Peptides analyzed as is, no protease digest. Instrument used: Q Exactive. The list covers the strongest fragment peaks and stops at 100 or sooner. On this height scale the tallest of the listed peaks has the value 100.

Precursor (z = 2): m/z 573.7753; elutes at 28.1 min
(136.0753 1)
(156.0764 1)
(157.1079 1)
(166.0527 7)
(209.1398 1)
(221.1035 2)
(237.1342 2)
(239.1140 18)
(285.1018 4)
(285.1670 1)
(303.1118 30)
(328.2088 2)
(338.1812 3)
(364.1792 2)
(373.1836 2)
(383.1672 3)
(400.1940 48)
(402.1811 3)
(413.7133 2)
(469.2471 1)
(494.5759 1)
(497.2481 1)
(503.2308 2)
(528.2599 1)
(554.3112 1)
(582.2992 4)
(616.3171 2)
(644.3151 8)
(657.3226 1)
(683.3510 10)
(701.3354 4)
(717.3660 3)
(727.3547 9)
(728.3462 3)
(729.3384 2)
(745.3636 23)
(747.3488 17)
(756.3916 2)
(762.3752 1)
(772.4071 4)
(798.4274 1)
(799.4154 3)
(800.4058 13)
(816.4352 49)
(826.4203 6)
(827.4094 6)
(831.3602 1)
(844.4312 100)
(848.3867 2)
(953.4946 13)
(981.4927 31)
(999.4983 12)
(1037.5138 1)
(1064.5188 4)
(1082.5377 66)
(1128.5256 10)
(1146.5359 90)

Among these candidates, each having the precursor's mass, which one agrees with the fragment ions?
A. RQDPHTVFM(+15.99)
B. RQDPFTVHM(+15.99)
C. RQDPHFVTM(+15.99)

It's B: RQDPFTVHM(+15.99).

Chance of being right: 99%
Identified fragments: 166.0527 (y1 +M(+15.99)), 303.1118 (y2 +H), 402.1811 (y3 +V), 503.2308 (y4 +T), 747.3488 (y6 +PF), 285.1670 (b2 +RQ), 400.1940 (b3 +D), 497.2481 (b4 +P), 644.3151 (b5 +F), 745.3636 (b6 +T), 373.1836 (b6 2+), 844.4312 (b7 +V), 981.4927 (b8 +H), 239.1140 (y2-CH4SO), 285.1018 (y2-H2O), 338.1812 (y3-CH4SO), 683.3510 (y6-CH4SO), 729.3384 (y6-H2O), 383.1672 (b3-NH3), 727.3547 (b6-H2O), 364.1792 (b6-H2O 2+), 826.4203 (b7-H2O), 827.4094 (b7-NH3), 413.7133 (b7-H2O 2+), 616.3171 (a5), 717.3660 (a6), 816.4352 (a7), 953.4946 (a8), 1146.5359 (parent), 209.1398 (int(VH-CO)), 237.1342 (int(VH)), 582.2992 (int(PFTVH))